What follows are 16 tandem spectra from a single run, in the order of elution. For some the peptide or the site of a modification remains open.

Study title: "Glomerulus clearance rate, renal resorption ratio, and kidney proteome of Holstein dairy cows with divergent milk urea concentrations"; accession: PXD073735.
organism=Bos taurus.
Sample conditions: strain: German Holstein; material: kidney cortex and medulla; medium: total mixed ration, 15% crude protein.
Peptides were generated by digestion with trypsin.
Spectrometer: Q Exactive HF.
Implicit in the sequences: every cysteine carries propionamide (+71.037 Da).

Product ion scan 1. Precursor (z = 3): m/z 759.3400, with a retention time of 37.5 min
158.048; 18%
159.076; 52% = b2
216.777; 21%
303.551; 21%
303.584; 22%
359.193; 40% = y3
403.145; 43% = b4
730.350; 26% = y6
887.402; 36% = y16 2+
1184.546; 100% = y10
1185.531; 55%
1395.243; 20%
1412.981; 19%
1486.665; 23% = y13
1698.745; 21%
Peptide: SAEDVSTVSSQPDNQFSHPDK via the M+1 peak
Conf.: fairly confident
Calculated mass: 2274.0036 Da | Precursor neutral mass: 2274.998 Da (M+1 peak)

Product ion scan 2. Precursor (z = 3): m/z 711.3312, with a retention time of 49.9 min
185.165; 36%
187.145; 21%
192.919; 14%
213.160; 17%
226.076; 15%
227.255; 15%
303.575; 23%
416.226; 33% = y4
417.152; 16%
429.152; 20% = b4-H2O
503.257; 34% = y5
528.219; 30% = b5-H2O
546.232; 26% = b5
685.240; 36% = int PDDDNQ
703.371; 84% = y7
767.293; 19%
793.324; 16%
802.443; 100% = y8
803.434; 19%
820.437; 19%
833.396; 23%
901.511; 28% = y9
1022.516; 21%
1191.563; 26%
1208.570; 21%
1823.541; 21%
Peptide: CGNTVPDDDNQVVSLSPGSR via the M+1 peak
Conf.: fairly confident
Calculated mass: 2129.9648 Da | Precursor neutral mass: 2130.972 Da (M+1 peak)

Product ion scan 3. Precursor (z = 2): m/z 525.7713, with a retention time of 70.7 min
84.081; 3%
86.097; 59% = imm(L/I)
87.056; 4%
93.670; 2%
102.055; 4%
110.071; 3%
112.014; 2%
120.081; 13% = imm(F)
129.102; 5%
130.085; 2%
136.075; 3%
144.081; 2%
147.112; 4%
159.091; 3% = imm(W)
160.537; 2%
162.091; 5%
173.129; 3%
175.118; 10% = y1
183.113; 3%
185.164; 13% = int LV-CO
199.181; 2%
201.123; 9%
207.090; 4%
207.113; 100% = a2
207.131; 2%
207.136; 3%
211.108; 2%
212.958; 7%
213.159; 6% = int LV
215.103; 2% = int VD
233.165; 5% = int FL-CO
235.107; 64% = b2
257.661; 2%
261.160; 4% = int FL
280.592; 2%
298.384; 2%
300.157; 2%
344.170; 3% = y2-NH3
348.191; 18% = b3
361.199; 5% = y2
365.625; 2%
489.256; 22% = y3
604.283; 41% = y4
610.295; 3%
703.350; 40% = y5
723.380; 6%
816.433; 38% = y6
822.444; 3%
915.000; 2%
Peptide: SFLVDQWR
Conf.: confident
Calculated mass: 1049.5294 Da | Precursor neutral mass: 1049.528 Da

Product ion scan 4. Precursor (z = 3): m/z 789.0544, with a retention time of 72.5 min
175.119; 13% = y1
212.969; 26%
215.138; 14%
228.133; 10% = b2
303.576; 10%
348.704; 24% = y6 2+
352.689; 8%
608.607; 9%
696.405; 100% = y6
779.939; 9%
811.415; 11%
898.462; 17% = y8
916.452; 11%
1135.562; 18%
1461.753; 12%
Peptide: VQNQFSLVSGENYSDPPVIDR via the M+1 peak
Conf.: fairly confident
Calculated mass: 2363.1394 Da | Precursor neutral mass: 2364.141 Da (M+1 peak)

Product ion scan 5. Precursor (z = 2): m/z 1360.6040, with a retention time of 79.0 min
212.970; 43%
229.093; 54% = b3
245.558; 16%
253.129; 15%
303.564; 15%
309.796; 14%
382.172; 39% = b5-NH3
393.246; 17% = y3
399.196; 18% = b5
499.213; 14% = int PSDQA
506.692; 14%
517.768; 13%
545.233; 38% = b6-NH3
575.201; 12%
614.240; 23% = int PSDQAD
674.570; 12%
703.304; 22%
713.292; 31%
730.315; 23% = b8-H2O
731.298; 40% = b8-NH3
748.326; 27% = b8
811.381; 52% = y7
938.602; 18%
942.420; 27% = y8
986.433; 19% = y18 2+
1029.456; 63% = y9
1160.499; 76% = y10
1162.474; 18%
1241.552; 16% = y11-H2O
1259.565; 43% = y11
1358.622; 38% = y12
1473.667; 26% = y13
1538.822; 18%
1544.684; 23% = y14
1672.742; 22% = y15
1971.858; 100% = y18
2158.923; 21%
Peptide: GGNIGYGEPSDQADVVMSMSTDDFVK via the M+1 peak
Conf.: confident
Calculated mass: 2718.1789 Da | Precursor neutral mass: 2719.193 Da (M+1 peak)

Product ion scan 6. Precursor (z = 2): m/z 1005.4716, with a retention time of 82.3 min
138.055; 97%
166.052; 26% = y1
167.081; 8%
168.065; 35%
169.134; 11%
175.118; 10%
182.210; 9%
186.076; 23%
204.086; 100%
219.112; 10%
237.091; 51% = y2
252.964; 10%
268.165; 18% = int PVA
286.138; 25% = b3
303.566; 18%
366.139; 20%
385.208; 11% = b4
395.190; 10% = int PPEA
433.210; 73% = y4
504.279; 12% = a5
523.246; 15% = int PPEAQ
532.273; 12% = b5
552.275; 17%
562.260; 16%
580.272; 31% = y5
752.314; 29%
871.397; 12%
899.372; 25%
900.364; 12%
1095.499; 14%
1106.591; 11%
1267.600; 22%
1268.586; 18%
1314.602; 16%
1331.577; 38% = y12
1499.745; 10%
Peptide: AVDVFFPPEAQNDFPVAM[Oxidation]
Conf.: fairly confident
Calculated mass: 2008.9241 Da | Precursor neutral mass: 2008.929 Da

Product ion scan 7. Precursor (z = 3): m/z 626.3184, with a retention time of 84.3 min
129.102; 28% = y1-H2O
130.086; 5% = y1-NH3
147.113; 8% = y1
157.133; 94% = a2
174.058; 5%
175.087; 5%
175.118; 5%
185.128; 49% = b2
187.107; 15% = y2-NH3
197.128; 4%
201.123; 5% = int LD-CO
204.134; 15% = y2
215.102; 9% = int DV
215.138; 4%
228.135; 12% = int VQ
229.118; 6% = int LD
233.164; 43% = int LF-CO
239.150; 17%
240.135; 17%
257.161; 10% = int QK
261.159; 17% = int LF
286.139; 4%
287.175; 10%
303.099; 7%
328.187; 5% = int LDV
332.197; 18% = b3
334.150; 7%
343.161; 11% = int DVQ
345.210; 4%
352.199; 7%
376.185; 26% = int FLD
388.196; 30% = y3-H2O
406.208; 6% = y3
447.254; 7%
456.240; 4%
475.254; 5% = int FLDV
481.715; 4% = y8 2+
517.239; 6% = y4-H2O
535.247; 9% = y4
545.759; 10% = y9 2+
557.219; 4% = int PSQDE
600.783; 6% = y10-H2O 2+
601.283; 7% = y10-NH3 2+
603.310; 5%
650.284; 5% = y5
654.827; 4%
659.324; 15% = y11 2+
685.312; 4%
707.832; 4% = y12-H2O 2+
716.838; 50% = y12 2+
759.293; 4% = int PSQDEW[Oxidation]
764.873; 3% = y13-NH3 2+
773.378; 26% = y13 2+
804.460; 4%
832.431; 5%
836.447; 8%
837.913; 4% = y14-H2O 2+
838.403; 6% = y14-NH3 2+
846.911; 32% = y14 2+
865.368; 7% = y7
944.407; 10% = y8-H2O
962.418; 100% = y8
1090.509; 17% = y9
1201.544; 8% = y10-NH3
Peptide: ALFLDVQKPSQDEW[Oxidation]GK
Conf.: fairly confident
Calculated mass: 1875.9367 Da | Precursor neutral mass: 1875.933 Da

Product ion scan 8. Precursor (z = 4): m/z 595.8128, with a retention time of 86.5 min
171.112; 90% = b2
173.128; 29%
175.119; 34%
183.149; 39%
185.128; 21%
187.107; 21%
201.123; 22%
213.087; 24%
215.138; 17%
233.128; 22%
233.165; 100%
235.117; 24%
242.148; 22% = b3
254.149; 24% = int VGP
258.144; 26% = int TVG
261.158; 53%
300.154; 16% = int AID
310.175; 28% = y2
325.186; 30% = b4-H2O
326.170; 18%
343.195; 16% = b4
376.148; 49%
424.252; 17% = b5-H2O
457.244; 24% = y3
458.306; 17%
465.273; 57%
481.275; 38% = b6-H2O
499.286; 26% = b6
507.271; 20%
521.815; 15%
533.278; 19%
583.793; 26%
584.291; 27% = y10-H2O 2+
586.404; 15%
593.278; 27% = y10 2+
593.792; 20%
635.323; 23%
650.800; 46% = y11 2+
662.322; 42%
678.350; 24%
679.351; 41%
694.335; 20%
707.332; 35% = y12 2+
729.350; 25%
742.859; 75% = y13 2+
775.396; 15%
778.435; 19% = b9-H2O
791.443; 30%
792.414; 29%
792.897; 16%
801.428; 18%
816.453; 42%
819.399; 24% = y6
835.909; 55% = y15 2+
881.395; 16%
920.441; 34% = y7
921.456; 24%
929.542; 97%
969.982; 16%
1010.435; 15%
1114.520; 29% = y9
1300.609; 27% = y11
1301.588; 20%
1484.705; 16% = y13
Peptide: AVATVGPISVAIDAGHTSFQFYK via the M+1 peak
Conf.: confident
Calculated mass: 2378.2270 Da | Precursor neutral mass: 2379.222 Da (M+1 peak)

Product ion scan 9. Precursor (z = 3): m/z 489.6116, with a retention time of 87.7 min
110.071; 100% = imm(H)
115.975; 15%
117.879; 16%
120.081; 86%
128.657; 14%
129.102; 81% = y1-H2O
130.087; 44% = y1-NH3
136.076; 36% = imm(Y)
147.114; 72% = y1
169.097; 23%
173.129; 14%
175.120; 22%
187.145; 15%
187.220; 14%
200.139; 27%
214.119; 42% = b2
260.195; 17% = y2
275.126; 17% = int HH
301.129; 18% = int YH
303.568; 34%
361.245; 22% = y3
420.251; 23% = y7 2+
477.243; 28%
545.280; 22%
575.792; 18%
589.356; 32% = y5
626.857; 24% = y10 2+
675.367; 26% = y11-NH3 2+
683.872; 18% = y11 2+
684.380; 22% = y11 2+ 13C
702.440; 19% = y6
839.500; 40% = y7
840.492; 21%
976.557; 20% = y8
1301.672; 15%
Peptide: VNLYHHLVETLK via the M+1 peak
Conf.: confident
Calculated mass: 1464.8089 Da | Precursor neutral mass: 1465.813 Da (M+1 peak)

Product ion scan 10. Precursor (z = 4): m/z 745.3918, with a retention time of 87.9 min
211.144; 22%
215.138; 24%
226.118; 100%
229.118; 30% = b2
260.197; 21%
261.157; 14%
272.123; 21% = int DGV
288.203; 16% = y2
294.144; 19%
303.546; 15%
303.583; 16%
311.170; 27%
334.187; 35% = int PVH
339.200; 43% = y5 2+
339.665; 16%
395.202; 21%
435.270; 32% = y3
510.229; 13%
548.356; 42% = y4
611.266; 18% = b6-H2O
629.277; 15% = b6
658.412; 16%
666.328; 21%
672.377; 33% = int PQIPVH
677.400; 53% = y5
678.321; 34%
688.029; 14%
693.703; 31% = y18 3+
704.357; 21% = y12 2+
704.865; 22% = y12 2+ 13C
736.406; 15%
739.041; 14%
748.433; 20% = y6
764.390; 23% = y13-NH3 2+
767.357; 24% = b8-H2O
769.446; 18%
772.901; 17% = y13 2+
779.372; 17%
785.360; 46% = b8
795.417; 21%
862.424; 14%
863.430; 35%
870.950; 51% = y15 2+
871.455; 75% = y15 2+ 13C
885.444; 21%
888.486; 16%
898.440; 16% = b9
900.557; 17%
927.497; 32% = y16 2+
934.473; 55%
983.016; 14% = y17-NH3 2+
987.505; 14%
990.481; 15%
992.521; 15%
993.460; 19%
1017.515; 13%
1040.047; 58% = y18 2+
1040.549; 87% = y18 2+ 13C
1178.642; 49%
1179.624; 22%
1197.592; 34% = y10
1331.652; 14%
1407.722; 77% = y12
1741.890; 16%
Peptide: LDVEDGVGIPQIPVHPIGYNDAEIFLR via the M+2 peak
Conf.: fairly confident
Calculated mass: 2975.5393 Da | Precursor neutral mass: 2977.538 Da (M+2 peak)

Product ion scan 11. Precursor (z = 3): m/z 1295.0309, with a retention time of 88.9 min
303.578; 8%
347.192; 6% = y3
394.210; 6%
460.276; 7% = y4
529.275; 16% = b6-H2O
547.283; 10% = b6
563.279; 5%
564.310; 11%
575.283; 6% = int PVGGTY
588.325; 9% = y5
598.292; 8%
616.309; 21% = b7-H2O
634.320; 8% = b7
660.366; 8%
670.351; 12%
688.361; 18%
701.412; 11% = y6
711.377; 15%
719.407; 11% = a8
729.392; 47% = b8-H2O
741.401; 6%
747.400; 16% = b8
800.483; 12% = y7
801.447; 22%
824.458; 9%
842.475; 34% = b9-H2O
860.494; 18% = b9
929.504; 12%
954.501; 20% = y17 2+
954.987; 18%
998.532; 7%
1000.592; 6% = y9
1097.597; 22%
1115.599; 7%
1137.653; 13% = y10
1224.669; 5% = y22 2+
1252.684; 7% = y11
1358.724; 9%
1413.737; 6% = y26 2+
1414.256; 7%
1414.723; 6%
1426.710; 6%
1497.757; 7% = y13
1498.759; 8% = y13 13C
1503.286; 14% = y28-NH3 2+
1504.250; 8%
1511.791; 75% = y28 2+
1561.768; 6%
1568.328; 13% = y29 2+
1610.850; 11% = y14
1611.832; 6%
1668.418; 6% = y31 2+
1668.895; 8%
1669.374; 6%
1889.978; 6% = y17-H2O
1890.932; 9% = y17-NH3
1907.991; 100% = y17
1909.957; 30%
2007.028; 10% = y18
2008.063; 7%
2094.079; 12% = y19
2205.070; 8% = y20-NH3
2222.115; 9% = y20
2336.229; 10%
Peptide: ALGTGFSIIPVGGTYLIQSVPAELNMDHTVVLQLAEK via the M+1 peak
Conf.: confident
Calculated mass: 3881.0649 Da | Precursor neutral mass: 3882.071 Da (M+1 peak)

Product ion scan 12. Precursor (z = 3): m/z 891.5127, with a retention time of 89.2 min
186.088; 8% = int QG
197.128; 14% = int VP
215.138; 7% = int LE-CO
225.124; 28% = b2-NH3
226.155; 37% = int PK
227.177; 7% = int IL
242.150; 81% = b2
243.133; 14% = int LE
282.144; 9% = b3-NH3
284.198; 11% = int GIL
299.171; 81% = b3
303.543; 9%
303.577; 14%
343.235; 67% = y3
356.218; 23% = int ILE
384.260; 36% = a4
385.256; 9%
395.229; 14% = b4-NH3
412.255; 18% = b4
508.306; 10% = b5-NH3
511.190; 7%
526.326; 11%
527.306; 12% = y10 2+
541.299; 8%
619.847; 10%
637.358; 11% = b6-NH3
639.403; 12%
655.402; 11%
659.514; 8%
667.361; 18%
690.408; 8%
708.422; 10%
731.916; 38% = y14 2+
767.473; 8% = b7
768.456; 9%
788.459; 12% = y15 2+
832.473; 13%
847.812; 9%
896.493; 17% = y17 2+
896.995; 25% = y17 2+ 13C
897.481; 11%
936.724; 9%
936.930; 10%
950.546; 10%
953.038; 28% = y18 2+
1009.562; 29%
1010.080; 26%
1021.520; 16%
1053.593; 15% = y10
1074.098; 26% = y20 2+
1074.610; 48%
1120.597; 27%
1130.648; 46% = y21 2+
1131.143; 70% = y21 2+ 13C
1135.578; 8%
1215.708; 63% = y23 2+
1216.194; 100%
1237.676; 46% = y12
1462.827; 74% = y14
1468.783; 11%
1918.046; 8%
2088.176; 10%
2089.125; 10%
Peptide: LQGILELIESIPKPSPATEVNVPVK via the M+1 peak
Conf.: confident
Calculated mass: 2670.5208 Da | Precursor neutral mass: 2671.516 Da (M+1 peak)

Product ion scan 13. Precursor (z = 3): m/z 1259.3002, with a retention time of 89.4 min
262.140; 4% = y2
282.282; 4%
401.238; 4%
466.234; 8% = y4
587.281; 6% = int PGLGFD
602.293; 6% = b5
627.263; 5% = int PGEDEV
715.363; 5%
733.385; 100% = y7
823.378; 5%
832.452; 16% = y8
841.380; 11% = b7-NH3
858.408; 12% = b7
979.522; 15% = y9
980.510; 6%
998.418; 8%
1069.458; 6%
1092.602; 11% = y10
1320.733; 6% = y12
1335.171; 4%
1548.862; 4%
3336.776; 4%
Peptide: TSWNIQQPGEDEVLEEALSTGGLDLIFVPGLGFDK via the M+1 peak
Conf.: fairly confident
Calculated mass: 3773.8676 Da | Precursor neutral mass: 3774.879 Da (M+1 peak)

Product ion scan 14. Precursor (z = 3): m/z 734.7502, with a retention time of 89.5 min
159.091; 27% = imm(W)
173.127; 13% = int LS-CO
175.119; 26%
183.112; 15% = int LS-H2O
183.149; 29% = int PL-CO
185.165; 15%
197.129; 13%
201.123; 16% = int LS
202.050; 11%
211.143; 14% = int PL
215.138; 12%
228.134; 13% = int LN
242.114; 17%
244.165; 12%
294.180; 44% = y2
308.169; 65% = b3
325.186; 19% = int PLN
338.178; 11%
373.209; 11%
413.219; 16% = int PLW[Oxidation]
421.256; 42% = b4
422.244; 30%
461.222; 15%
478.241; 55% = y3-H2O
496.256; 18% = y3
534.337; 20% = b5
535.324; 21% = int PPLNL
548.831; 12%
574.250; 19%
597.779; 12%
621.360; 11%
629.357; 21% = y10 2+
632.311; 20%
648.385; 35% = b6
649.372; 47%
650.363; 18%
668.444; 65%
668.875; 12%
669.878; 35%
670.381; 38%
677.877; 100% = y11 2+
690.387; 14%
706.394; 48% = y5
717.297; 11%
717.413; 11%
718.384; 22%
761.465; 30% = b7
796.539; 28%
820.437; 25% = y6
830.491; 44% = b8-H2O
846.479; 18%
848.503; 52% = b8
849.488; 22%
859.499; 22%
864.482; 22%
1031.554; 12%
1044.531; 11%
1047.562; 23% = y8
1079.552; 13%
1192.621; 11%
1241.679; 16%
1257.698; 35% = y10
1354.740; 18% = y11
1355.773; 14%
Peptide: VAHILNLSPPLNLNPLW[Oxidation]FK
Conf.: leaning
Precursor neutral mass: 2201.229 Da

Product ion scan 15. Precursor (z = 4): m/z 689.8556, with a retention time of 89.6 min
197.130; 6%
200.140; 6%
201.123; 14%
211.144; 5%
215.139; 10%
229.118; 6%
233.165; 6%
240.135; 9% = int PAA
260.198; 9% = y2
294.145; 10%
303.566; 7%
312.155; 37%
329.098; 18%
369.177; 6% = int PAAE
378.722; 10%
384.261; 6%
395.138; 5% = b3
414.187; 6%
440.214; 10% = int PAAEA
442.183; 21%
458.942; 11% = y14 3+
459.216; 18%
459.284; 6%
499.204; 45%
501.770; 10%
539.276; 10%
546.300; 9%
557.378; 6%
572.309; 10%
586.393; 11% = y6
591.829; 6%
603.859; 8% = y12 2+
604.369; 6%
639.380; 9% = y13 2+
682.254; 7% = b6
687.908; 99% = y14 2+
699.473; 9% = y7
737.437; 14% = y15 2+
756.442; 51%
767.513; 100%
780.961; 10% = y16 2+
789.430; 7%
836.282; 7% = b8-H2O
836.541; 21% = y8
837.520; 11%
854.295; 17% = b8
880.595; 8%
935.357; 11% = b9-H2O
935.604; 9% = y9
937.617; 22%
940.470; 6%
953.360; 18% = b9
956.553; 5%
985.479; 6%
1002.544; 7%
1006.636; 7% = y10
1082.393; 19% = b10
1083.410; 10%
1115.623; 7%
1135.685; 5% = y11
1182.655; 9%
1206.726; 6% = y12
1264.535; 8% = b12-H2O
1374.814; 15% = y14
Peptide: CGYTGEDGVEISVPAAEAVHLAAALLK via the M+1 peak
Conf.: confident
Calculated mass: 2754.3898 Da | Precursor neutral mass: 2755.393 Da (M+1 peak)

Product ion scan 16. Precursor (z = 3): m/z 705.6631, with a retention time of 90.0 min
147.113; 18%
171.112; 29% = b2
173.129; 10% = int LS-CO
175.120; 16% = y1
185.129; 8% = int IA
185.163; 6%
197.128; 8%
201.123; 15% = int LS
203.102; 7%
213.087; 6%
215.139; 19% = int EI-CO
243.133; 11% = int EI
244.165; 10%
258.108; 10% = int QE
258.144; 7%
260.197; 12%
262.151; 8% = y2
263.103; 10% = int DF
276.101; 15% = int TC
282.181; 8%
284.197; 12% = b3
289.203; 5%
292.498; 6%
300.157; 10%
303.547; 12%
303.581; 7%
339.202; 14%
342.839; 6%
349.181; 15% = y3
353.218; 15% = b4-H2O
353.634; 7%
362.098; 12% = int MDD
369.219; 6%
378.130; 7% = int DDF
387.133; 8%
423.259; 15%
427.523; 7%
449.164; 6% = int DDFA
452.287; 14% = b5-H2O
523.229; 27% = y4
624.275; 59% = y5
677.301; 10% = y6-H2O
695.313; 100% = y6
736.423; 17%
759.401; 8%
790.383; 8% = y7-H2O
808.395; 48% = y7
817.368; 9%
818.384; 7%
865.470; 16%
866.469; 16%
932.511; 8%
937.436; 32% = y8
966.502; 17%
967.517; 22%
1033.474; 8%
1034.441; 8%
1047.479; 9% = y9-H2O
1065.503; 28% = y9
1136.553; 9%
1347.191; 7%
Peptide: GILSVMDDFAQEIATCSSR via the M+1 peak
Conf.: fairly confident
Calculated mass: 2112.9820 Da | Precursor neutral mass: 2113.967 Da (M+1 peak)